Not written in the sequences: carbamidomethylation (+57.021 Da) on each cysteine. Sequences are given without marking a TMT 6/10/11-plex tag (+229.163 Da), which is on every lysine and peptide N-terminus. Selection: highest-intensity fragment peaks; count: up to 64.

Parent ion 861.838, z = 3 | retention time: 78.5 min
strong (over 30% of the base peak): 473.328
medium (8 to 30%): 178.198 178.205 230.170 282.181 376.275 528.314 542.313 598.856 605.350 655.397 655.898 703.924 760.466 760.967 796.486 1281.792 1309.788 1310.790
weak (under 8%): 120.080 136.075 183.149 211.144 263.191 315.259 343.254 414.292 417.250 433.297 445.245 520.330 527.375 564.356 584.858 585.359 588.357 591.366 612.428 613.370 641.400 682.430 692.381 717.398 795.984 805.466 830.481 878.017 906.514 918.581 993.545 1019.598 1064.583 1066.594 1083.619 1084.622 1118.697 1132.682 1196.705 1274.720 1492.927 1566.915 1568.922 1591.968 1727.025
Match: MLRPLNELLPLAYIEDPK
How sure: 99%
Formula: C114[13C]8H201N25[15N]2O31S
Theoretical neutral mass: 2582.4912 Da
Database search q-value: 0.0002
Protein: Murinoglobulin-1 (Mug1, P28665)
Position in protein: 154-171
Taxon: Mus musculus
Labelled peaks: imm(Y) (136.08) | int PL-CO (183.15) | int PL (211.14) | cleaved tag (230.17) | int PLA (282.18) | y1 (376.28) | int PLAY (445.25) | y2 (473.33) | b7++ (542.31) | y3 (588.36) | b8++ (598.86) | b3-NH3 (613.37) | b9++ (655.40) | b9++ iso1 (655.90) | b10++ (703.92) | y4 (717.40) | b11++ (760.47) | b11++ iso1 (760.97) | b12++ (795.98) | y5 (830.48) | y6 (993.55) | y7 (1064.58) | b7-NH3 (1066.59) | b7 (1083.62) | b7 iso1 (1084.62) | b8 (1196.71) | y9 (1274.72) | a9 (1281.79) | b9 (1309.79) | b9 iso1 (1310.79)

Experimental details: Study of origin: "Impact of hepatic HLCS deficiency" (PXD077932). The sample comes from Mus musculus. Sample details: run type: fraction series; material: liver; genotype: Hlcs floxed; time: 24 h fasted; tmt mix: eGFP-injected control and iCre-injected Hlcs liver knockout; fraction: 24. The proteins were cleaved with trypsin. The instrument was Orbitrap Fusion Lumos, and the fragmentation method was HCD.